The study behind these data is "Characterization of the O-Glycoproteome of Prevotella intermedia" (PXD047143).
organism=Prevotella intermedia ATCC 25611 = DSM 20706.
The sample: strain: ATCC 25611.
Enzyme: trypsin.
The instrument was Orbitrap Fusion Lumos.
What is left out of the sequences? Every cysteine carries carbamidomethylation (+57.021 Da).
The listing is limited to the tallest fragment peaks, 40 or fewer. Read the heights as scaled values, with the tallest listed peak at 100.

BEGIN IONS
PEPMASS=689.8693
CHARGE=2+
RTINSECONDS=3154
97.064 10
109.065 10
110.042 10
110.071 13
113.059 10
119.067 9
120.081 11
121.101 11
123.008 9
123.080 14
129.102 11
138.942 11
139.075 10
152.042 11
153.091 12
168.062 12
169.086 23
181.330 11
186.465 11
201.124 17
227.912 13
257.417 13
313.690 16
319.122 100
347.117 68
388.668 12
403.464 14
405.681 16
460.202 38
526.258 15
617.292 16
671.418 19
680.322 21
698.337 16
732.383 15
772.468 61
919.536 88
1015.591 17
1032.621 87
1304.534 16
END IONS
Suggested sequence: CWLFTGLNVLR
ID confidence: 90%
Mods: only the fixed ones; Chemical formula: C64H99N17O15S; Theoretical neutral mass: 1377.7227 Da; Mass error: +1.0 ppm
Fragment assignments:
- imm(F), 120.081
- a2, 319.122
- b2, 347.117
- b3, 460.202
- y6, 671.418
- y7, 772.468
- y8, 919.536
- y9-NH3, 1015.591
- y9, 1032.621